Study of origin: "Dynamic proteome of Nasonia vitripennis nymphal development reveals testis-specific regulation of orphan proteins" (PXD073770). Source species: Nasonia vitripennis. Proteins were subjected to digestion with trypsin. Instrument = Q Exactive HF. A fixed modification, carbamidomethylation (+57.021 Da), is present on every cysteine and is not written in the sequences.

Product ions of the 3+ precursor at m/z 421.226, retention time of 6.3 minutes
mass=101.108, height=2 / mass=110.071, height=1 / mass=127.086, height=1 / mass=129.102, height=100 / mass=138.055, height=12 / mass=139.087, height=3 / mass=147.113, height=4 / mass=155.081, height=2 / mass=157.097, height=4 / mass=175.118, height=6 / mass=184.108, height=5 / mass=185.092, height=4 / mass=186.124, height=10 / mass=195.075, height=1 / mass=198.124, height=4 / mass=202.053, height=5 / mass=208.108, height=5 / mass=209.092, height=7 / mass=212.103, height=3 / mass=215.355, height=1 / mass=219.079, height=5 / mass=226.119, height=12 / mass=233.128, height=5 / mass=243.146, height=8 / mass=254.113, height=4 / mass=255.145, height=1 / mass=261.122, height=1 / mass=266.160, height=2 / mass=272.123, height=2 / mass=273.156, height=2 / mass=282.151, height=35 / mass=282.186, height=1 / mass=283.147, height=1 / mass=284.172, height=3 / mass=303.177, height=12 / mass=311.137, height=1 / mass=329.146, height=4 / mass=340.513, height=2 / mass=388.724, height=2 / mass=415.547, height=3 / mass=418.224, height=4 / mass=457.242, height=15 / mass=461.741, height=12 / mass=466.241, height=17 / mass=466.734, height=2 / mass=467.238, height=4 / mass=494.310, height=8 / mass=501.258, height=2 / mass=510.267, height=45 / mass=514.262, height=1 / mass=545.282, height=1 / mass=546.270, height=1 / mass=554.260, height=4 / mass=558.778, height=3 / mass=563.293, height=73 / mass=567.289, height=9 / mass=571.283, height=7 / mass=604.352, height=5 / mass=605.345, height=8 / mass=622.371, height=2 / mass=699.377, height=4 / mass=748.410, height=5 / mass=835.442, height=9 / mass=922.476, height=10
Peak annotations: 175.118: y1 +R; 303.177: y3 +GA; 466.241: y4 +Y; 563.293: y5 +P; 282.151: y5²⁺; 748.410: y7 +GK; 835.442: y8 +S; 418.224: y8²⁺; 922.476: y9 +S; 461.741: y9²⁺; 510.267: y10²⁺ +P; 340.513: y10³⁺; 567.289: y11²⁺ +N; 243.146: b2 +KN; 514.262: b5 +PSS; 571.283: b6 +G; 699.377: b7 +K; 546.270: y5-NH3; 501.258: y10-H2O²⁺; 558.778: y11-NH3²⁺; 226.119: b2-NH3; 554.260: b6-NH3; 101.108: a1; 415.547: prec-NH3³⁺; 157.097: int. PS-CO; 184.108: int. NP-CO; 185.092: int. PS; 186.124: int. GK; 212.103: int. NP; 233.128: int. PY-CO; 254.113: int. PSS-H2O; 255.145: int. SGK-H2O; 261.122: int. PY; 272.123: int. PSS; 273.156: int. SGK; 329.146: int. PSSG; 457.242: int. PSSGK
Likeliest peptide: KNPSSGKPYGAR [high]
Molecular formula: C54H88N18O17
Bond coverage: 10 of 11
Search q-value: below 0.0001
Protein match: Fructose-1,6-bisphosphatase isozyme 2 (100114529, A0A7M7IPB6)
Protein's organism: Nasonia vitripennis